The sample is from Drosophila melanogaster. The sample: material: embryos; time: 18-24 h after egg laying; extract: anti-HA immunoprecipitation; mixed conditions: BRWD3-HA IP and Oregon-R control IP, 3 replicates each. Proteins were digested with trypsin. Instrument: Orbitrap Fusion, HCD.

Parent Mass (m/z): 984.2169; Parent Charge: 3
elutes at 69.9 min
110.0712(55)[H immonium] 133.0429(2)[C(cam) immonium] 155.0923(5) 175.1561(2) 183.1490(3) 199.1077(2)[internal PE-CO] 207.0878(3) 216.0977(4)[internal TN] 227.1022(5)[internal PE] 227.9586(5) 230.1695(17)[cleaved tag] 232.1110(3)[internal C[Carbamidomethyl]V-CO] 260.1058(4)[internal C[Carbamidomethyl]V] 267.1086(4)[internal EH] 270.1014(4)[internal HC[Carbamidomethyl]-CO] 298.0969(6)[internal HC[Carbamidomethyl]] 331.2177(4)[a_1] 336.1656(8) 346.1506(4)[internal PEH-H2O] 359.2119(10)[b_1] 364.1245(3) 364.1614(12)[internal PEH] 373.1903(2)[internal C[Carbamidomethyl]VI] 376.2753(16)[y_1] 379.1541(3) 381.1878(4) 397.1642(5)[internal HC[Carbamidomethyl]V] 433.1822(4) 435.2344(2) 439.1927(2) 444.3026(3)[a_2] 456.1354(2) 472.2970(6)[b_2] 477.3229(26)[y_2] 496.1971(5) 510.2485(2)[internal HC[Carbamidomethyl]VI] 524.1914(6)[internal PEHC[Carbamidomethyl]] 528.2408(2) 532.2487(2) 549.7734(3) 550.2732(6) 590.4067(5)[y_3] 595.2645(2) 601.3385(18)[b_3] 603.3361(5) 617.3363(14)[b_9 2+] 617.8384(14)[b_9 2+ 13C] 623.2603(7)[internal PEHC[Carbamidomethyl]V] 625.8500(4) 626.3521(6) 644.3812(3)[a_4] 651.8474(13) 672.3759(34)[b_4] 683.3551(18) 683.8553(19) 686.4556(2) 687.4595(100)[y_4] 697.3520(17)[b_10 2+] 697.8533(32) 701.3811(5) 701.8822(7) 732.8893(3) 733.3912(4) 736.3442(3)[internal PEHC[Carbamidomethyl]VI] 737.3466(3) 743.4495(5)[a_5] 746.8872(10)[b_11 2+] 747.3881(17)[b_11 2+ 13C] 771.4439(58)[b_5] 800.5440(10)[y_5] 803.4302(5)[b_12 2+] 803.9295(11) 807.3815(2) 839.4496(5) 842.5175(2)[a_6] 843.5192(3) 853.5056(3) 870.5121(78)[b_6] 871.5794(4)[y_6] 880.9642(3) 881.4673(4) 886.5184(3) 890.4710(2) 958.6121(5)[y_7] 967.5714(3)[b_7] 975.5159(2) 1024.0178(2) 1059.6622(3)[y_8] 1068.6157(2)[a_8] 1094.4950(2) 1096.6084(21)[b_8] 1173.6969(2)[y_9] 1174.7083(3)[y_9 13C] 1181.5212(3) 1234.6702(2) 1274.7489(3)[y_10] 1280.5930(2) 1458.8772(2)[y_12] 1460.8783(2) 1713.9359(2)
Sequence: [TMT6plex]-ELEAVVPEHC[Carbamidomethyl]VIATNTSAIPITK[TMT6plex] (99%)
Modified residues: a TMT 6/10/11-plex tag on the N-terminus, carbamidomethylation on C10 and a TMT 6/10/11-plex tag on K23; Molecular formula: C125[13C]8H222N30[15N]2O40S; Error: +1.3 ppm; Share of listed intensity explained: 73%; Bond coverage: 22 of 22; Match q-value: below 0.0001; Protein's organism: Drosophila melanogaster; Residues whose order the peaks leave open: none